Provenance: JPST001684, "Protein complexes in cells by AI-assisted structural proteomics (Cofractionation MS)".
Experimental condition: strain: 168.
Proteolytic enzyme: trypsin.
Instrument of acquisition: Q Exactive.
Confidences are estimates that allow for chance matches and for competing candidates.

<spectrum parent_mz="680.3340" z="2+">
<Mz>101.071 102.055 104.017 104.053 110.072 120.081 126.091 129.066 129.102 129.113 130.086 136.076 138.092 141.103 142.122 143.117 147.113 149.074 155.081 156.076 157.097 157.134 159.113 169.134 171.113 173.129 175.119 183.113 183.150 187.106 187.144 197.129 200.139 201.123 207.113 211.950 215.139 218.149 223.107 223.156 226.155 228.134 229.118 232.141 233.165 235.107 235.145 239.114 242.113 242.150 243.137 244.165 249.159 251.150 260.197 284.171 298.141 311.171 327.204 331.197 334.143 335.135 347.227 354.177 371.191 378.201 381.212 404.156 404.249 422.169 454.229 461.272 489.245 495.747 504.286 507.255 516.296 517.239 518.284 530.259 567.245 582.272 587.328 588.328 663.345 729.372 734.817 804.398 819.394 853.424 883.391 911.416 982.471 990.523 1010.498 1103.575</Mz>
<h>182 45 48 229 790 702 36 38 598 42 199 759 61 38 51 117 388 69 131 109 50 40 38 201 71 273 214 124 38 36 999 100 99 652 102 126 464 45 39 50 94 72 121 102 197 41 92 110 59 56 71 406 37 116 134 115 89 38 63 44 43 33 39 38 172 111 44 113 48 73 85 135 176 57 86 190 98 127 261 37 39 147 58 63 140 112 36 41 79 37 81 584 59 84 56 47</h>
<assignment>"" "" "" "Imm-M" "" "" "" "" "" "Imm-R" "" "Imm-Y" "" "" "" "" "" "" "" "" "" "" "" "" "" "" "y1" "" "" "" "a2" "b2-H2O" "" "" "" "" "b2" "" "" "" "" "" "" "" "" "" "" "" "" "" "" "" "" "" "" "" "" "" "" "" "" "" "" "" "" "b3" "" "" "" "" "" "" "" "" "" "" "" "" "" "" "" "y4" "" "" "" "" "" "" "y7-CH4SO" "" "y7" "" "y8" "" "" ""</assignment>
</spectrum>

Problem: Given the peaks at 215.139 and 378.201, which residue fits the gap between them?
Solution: It works out to 163.062, which fits tyrosine (Y) (residue mass 163.063).

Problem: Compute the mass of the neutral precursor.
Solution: First m/z − 1.00728, then × 2: 1358.653 Da.

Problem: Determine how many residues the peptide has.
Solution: A total of 11 residues.

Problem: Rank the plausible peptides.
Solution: TLYVSVDPYM(+15.99)R (almost certain)

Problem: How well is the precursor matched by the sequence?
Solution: Calculated m/z: 680.3343; error: -0.4 ppm.

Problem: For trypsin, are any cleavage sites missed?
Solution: No missed sites.

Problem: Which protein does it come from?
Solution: Putative NADP-dependent oxidoreductase YfmJ (yfmJ, O34812), residues 42 to 52.

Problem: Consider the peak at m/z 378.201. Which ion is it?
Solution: Identity of m/z 378.201: b3 - the first 3 residues (TLY), charge 1+.